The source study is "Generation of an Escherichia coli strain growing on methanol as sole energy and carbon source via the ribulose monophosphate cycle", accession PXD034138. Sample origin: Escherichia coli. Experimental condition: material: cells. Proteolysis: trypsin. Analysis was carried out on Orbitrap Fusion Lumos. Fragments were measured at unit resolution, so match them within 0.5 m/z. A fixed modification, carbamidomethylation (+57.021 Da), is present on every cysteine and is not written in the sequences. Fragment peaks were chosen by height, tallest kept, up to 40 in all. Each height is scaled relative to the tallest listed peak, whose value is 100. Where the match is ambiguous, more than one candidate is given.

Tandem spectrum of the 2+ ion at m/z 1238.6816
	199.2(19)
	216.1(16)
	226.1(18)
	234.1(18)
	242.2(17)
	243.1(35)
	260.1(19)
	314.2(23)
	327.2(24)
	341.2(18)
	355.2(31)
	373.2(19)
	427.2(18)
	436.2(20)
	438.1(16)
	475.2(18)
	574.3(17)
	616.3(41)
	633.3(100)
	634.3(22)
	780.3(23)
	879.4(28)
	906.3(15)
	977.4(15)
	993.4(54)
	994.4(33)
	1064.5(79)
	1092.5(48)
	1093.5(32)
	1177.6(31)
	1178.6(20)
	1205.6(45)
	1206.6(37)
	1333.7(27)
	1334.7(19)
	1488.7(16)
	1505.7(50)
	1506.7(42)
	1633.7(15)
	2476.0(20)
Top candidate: RVVYDFVNVIQGDATLNQALIK
How sure: 0.99
Next best: n/a
Modifications: none | Molecular formula: C112H182N30O33 | Precursor mass error: +0.0 ppm | Share of listed intensity explained: 77% | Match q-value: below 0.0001 | From protein: Septum site-determining protein MinD (minD, P0AEZ5) | Position in protein: 55-76 | Protein's organism: Escherichia coli | Measured neutral mass: 2475.349 Da | Order not fixed by the main ion series: R1-V3, Y4-D5, G12-D13, A14-A19, I21-K22
Annotated peaks:
	199.2(19) (?)
	216.1(16) (?)
	226.1(18) (?)
	234.1(18) (?)
	242.2(17) (y2-H2O)
	243.1(35) (y2-NH3)
	260.1(19) (y2)
	314.2(23) (?)
	327.2(24) (a3)
	341.2(18) (?)
	355.2(31) (b3)
	373.2(19) (y3)
	427.2(18) (y4-NH3)
	436.2(20) (?)
	438.1(16) (?)
	475.2(18) (?)
	574.3(17) (?)
	616.3(41) (b5-NH3)
	633.3(100) (b5)
	634.3(22) (b5 isotope)
	780.3(23) (b6)
	879.4(28) (b7)
	906.3(15) (?)
	977.4(15) (?)
	993.4(54) (b8)
	994.4(33) (b8 isotope)
	1064.5(79) (a9)
	1092.5(48) (b9)
	1093.5(32) (b9 isotope)
	1177.6(31) (a10)
	1178.6(20) (?)
	1205.6(45) (b10)
	1206.6(37) (b10 isotope)
	1333.7(27) (b11)
	1334.7(19) (b11 isotope)
	1488.7(16) (b13-NH3)
	1505.7(50) (b13)
	1506.7(42) (b13 isotope)
	1633.7(15) (?)
	2476.0(20) (?)